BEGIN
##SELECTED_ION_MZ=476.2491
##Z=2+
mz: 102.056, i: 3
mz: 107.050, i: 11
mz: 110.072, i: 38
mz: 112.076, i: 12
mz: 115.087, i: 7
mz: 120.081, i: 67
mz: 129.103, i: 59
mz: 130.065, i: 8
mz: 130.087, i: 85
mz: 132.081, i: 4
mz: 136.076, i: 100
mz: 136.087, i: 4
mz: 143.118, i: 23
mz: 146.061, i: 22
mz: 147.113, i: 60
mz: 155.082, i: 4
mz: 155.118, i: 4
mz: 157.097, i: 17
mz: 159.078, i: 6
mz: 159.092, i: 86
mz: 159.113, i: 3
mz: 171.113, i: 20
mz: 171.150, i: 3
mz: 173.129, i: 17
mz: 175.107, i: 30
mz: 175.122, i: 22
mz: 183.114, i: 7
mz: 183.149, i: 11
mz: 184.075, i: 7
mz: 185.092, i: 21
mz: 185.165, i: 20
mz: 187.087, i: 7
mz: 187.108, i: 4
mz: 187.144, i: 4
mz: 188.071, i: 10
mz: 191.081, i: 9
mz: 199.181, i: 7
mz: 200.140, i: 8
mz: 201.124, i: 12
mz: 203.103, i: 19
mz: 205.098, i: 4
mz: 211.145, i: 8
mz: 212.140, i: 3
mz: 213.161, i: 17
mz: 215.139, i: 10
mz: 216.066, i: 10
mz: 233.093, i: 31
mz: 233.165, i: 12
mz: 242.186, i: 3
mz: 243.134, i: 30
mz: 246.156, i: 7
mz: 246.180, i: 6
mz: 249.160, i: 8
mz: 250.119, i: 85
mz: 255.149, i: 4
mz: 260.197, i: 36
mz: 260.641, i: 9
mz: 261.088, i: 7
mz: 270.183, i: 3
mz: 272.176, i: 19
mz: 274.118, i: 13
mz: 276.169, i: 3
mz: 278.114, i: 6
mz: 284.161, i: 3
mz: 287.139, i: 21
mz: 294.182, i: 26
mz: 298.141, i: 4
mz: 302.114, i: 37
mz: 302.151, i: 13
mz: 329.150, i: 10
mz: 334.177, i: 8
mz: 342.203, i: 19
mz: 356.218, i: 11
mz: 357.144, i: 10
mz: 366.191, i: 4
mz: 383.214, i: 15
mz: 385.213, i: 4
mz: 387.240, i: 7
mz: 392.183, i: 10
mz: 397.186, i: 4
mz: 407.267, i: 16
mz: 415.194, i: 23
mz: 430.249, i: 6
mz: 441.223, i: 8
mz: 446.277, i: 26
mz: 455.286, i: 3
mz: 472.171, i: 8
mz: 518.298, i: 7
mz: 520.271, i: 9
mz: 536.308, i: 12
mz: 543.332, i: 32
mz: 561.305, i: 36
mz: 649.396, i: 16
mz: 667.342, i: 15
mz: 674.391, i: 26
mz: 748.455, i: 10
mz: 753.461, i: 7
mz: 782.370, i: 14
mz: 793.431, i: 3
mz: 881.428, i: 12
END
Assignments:
* 129.103 = y1-H2O
* 130.087 = y1-NH3
* 136.076 = immonium Y
* 147.113 = y1
* 159.092 = immonium W
* 242.186 = y2-H2O
* 250.119 = a2
* 260.197 = y2
* 261.088 = b2-NH3
* 278.114 = b2
* 392.183 = internal-YLD
* 446.277 = y3
* 561.305 = y4
* 674.391 = y5
First choice: NYLDWIK
ID confidence: near certain
Modified residues: none
Chemical formula: C46H66N10O12
Theoretical neutral mass: 950.4862 Da
Mass error: -2.6 ppm
Matched intensity: 37%
Cleavages seen: 5 of 6
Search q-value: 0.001
From protein: tRNA-dihydrouridine(47) synthase [NAD(P)(+)] (dus-3, Q7SG01)
Residues: 700-706
Precursor neutral mass: 950.484 Da
Order not shown by the fragments: N1-Y2

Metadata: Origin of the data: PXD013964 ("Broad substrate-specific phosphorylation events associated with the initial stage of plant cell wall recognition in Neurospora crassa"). Derived from Neurospora crassa. Experimental condition: strain: FGSC 2489; genotype: wild type; medium: Vogel's salts, pre-grown on 2% sucrose; treatment: cellobiose; dose: 0.5%; time: 2 minute. The digesting enzyme was trypsin. The instrument in this experiment was Q Exactive.